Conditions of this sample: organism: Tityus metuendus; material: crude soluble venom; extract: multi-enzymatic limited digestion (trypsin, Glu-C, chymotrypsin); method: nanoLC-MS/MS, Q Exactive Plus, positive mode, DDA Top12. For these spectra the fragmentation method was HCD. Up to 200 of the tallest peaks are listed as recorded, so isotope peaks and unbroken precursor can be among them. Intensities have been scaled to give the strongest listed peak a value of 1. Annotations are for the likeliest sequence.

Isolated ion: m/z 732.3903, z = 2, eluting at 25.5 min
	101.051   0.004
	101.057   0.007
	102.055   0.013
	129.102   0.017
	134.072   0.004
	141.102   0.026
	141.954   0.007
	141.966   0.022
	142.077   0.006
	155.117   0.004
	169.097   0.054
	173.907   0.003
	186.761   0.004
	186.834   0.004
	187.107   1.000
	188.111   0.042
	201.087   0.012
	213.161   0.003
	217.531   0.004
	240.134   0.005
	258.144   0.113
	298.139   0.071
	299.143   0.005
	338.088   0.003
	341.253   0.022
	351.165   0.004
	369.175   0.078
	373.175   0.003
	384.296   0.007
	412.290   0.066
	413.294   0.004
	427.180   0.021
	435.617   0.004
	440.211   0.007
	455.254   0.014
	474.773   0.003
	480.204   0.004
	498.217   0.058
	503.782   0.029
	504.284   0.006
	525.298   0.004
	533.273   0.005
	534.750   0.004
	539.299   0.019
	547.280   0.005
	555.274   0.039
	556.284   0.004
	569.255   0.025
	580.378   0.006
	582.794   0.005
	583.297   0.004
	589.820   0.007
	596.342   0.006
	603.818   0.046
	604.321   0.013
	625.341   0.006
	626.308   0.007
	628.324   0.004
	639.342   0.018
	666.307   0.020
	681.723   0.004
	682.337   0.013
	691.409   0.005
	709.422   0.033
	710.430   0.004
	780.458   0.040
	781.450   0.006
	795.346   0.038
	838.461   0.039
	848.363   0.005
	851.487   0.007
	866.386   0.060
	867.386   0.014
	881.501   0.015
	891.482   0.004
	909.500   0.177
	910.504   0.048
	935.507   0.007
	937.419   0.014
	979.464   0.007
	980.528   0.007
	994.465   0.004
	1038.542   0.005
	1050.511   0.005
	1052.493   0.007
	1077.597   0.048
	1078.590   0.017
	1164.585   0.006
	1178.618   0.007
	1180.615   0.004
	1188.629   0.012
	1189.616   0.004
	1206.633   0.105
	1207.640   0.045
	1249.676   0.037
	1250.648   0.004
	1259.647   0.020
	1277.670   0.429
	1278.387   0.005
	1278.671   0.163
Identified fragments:
mz,ion
187.11,y2
258.14,y3
555.27,y6
626.31,y7
1052.49,y11
341.25,b3
412.29,b4
580.38,b6
709.42,b7
838.46,b8
909.50,b9
455.25,b9^2
503.78,b10^2
1077.60,b11
539.30,b11^2
1206.63,b12
603.82,b12^2
1277.67,b13
639.34,b13^2
169.10,y2-H2O
240.13,y3-H2O
369.18,y4-H2O
440.21,y5-H2O
866.39,y9-H2O
937.42,y10-H2O
691.41,b7-H2O
891.48,b9-H2O
1188.63,b12-H2O
1189.62,b12-NH3
384.30,a4
881.50,a9
1249.68,a13
201.09,AE internal
213.16,VL internal
298.14,PAE internal
427.18,PAEE internal
498.22,PAEEA internal
102.06,immonium E
188.11,y2 M+1
299.14,PAE internal M+1
413.29,b4 M+1
504.28,b10^2 M+1
604.32,b12^2 M+1
710.43,b7 M+1
867.39,y9-H2O M+1
910.50,b9 M+1
1207.64,b12 M+1
1278.67,b13 M+1
Top hit: KVLAPAEEAPAEAPA
Assignment confidence: 99%
Could also be: none found
Modified residues: none; Calculated mass: 1462.7668 Da; Precursor error: -0.5 ppm; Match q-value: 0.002; Residues the ladder does not order: K1-L3, P5-A6, P14-A15